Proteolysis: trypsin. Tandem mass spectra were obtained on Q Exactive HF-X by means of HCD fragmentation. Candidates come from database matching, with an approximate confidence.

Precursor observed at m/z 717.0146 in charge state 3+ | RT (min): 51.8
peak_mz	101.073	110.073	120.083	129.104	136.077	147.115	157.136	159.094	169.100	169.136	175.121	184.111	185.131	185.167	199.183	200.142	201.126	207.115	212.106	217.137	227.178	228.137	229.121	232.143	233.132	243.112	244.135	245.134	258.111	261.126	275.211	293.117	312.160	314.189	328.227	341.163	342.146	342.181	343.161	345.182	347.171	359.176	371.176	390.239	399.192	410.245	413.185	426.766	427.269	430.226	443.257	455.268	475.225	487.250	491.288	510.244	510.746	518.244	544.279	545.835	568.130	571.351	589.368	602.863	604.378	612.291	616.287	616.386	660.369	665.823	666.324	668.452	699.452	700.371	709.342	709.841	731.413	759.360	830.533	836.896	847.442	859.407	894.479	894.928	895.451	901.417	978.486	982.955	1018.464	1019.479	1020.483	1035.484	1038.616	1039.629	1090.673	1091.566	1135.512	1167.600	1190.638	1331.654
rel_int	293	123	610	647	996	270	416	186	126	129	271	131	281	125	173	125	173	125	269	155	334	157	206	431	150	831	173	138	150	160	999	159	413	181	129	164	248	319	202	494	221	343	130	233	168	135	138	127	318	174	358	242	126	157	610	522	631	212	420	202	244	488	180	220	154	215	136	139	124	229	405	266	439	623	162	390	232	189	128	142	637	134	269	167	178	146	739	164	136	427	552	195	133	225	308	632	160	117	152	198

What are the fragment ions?
175.12	y1 +R
616.39	y5
731.41	y6 +D
894.48	y7 +Y
1167.60	y9 +SW
836.90	y13^2
901.42	y14^2 +E
982.96	y15^2 +Y
1018.46	y16^2 +A
185.13	b2 +LA
200.14	y3-NH3^2
157.14	a2
120.08	Imm-F
136.08	Imm-Y
159.09	Imm-W

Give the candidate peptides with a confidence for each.
LAYENFDESWYDAEIKR - 90%
Probable co-eluting peptide: GGQVLMFGVGGPDAK, 2+, precursor 716.88. Ions: y1 147.12, b3 243.11, b4 342.18, b5 455.27, y6 544.28, y8 700.37, y9 847.44, y10 978.49, y11 1091.57, y12 1190.64